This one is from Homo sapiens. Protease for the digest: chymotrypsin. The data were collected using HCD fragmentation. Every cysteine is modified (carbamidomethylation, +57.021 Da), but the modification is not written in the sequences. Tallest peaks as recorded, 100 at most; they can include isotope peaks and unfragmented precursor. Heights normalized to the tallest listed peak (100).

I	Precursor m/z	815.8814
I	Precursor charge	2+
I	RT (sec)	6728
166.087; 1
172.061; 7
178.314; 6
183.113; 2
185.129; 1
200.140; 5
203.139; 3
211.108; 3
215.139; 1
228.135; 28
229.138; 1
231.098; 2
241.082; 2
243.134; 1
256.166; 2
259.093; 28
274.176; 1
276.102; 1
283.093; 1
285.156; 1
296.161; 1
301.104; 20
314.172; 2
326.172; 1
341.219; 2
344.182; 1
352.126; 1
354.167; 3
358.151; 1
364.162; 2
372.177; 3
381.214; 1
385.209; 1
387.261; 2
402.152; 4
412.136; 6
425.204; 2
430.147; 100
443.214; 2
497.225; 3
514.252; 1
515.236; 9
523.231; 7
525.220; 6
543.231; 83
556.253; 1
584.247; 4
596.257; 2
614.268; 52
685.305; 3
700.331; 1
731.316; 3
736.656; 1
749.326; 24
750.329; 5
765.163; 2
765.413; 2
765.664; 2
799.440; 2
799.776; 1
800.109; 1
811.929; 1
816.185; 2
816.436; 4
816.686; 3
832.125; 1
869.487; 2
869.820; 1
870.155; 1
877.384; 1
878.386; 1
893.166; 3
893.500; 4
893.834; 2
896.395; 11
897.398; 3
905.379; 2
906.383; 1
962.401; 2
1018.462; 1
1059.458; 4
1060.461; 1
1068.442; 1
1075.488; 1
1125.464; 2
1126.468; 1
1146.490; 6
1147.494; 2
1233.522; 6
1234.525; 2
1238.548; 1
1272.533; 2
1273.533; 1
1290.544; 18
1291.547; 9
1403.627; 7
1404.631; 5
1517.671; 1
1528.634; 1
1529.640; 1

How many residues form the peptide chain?
Its length is 14 residues.

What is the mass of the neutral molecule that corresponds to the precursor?
Neutral mass = 2 × (m/z − 1.00728) = 1629.748 Da.

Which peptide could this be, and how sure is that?
INIGSSYFPEHGYF
Confidence in the match: 0.99

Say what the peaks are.
166.087 y1, 200.140 a2, 211.108 b2-NH3, 228.135 b2, 229.138 b2 13C, 285.156 int. NIG, 341.219 b3, 358.151 int. HGY, 364.162 int. PEH, 381.214 b4-NH3, 523.231 y4, 584.247 int. PEHGY, 731.316 y6-H2O, 749.326 y6, 750.329 y6 13C, 878.386 y7-H2O, 896.395 y7, 897.398 y7 13C, 1059.458 y8, 1060.461 y8 13C, 1146.490 y9, 1147.494 y9 13C, 1233.522 y10, 1234.525 y10 13C, 1272.533 y11-H2O, 1273.533 y11-H2O 13C, 1290.544 y11, 1291.547 y11 13C, 1403.627 y12, 1404.631 y12 13C, 1517.671 y13

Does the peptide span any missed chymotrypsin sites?
2, after Y7 and Y13.

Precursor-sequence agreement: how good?
Calc. m/z 815.8805, error +1.2 ppm.